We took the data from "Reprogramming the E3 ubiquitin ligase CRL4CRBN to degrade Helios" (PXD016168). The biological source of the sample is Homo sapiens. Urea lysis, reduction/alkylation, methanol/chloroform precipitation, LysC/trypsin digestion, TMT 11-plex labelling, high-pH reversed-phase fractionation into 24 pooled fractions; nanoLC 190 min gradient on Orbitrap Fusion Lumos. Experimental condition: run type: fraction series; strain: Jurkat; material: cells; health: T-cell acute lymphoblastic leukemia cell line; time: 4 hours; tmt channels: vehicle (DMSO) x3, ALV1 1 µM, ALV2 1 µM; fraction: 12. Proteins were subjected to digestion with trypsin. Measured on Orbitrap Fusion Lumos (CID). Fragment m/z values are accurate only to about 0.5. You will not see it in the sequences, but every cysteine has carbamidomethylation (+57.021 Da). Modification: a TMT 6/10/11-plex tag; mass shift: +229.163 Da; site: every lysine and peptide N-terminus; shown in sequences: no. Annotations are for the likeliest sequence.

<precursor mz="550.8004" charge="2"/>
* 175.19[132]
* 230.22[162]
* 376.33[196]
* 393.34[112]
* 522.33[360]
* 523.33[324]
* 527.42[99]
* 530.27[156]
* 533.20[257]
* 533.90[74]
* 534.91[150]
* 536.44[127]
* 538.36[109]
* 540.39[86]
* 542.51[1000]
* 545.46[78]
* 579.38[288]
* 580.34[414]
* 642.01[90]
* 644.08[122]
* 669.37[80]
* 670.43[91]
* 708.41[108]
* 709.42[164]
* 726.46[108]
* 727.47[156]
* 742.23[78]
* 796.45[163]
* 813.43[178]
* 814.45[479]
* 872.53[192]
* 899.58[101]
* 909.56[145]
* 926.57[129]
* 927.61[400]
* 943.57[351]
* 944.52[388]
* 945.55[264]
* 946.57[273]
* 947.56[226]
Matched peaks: 175.19: y1+ +R, 579.38: y5+, 393.34: b1+ +Y, 522.33: b2+ +E, 669.37: b3+ +F, 726.46: b4+ +G, 813.43: b5+ +S, 926.57: b6+ +L, 708.41: y6+ or b4-H2O+
Call: YEFGSLR (99%)
PTMs: only the fixed ones; Elemental formula: C48[13C]4H78N11[15N]O14; Share of listed intensity explained: 18%; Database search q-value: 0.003; Protein: Phosphatidylinositol 4-phosphate 3-kinase C2 domain-containing subunit beta (PIK3C2B, O00750); Measured neutral mass: 1099.586 Da